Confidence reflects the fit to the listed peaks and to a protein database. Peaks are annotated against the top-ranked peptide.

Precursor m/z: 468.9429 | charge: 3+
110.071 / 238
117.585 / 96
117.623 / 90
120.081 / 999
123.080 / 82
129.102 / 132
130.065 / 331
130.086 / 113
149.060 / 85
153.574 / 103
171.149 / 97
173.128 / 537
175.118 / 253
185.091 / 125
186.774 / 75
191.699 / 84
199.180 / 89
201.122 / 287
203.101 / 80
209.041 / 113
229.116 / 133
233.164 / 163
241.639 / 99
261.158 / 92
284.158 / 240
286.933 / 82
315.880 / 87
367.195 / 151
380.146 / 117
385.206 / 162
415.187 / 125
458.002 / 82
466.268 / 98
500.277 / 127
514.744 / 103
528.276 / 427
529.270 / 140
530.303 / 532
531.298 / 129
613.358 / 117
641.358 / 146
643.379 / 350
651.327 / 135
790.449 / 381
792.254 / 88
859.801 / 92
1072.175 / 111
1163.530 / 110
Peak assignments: y1 at 175.118 | y4 at 530.303 | y5 at 643.379 | y6 at 790.449 | b2 at 201.122 | b3-H2O at 284.158 | b4-H2O at 385.206 | a2 at 173.128 | int TT-H2O at 185.091 | int TT at 203.101 | int IF-CO at 233.164 | int IF at 261.158 | immonium F at 120.081
Rank 1: SLTTVIFINQIR
How sure: 0.90
Modified residues: none
Chemical formula: C64H109N17O18
Theoretical neutral mass: 1403.8136 Da
Mass error: -4.8 ppm
Explained intensity: 49%
Cleavages seen: 5 of 11
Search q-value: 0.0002
Source protein: Protein RecA (recA, A0A0K2GE94)
Protein positions: 187-198
Taxon: Nitrospira moscoviensis
Neutral mass: 1403.807 Da
Residues whose order the peaks leave open: S1-L2, T3-I6, N9-I11

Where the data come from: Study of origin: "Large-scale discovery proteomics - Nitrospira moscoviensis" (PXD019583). Species sampled: Nitrospira moscoviensis. Experimental condition: run type: fraction series; strain: M-1; genome: NZ_CP011801.1; material: cells; medium: NOB mineral salts medium with nitrite; setting: membrane bioreactor, steady state; extract: soluble protein fraction, high pH reversed-phase fractionated; fraction: high pH fraction 8. Enzyme: trypsin. Data acquired on Q Exactive.